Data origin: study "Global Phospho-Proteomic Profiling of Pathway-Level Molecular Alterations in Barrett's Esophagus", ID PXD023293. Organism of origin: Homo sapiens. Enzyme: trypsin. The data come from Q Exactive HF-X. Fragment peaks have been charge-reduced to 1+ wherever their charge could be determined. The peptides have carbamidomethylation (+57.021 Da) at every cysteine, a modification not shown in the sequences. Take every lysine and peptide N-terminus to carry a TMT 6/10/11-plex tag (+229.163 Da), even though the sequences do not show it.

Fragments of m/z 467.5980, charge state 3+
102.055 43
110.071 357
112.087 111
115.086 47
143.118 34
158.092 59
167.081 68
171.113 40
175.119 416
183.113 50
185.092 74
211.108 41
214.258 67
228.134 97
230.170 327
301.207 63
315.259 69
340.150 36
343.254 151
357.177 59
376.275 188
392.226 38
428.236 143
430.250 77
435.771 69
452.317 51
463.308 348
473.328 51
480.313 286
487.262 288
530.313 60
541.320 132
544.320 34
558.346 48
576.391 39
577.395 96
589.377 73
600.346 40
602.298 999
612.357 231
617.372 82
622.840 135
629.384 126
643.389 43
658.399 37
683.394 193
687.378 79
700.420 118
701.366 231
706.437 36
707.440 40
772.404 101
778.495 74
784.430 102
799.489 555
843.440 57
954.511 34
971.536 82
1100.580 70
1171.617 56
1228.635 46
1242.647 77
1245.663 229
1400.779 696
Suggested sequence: AEGDVAALNRR
Est. probability: 99%
Mods: only the fixed ones
Explained intensity: 58%
Cleavages seen: 7 of 10
Protein: Tropomyosin alpha-4 chain (TPM4, P67936)
Protein positions: 45-55
Protein's organism: Homo sapiens
Order taken from the database: G3-D4, L8-R10
Marked peaks:
175.12,y1
558.35,y4
629.38,y5
700.42,y6
799.49,y7
971.54,y9
1100.58,y10
301.21,b1
430.25,b2
602.30,b4
701.37,b5
772.40,b6
843.44,b7
158.09,y1-NH3
428.24,y3-NH3
541.32,y4-NH3
612.36,y5-NH3
683.39,y6-NH3
954.51,y9-NH3
1400.78,precursor
143.12,internal-VA-CO
171.11,internal-VA
228.13,internal-LN
357.18,internal-DVAA
102.06,immonium E
112.09,immonium R-NH3
230.17,cleaved tag